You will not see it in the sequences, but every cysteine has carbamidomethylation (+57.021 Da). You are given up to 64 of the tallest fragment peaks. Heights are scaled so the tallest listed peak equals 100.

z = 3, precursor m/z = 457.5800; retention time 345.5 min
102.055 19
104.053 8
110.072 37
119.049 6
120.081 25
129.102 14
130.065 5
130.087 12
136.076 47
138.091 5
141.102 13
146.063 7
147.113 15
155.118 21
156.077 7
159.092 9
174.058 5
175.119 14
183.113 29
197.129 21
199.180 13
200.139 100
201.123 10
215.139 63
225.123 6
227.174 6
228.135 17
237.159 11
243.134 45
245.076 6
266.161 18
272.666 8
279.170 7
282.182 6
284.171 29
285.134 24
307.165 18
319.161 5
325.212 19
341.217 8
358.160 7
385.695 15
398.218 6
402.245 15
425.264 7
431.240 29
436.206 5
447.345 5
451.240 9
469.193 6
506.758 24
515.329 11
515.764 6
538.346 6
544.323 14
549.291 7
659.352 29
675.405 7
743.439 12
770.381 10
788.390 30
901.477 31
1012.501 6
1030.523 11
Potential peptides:
* NLLEIEDIFHK, 99%
Modifications: none; Molecular formula: C63H99N15O19; Theoretical neutral mass: 1369.7242 Da; Mass error: -4.4 ppm; Taxon: Homo sapiens; Observed mass: 1369.718 Da; Residues whose order the peaks leave open: N1-L2
Fragment assignments:
| m/z | ion |
|---|---|
| 102.055 | immonium E |
| 110.072 | immonium H |
| 120.081 | immonium F |
| 129.102 | y1-18 |
| 130.087 | y1-17 |
| 147.113 | y1 |
| 199.180 | int(LL-28) |
| 200.139 | a2 |
| 215.139 | int(LE-28) |
| 225.123 | int(LE-18) |
| 227.174 | int(LL) |
| 228.135 | b2 |
| 243.134 | int(LE) |
| 245.076 | int(ED) |
| 266.161 | y2-18 |
| 272.666 | y4(2+) |
| 284.171 | y2 |
| 285.134 | int(FH) |
| 341.217 | b3 |
| 358.160 | int(IED) |
| 385.695 | y6-18(2+) |
| 398.218 | int(IFH) |
| 431.240 | y3 |
| 451.240 | y7(2+) |
| 506.758 | y8-18(2+) |
| 515.764 | y8(2+) |
| 544.323 | y4 |
| 659.352 | y5 |
| 770.381 | y6-18 |
| 788.390 | y6 |
| 901.477 | y7 |
| 1012.501 | y8-18 |
| 1030.523 | y8 |

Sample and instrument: The sample was prepared from Homo sapiens. Digestion enzyme: trypsin. Frag. method: HCD.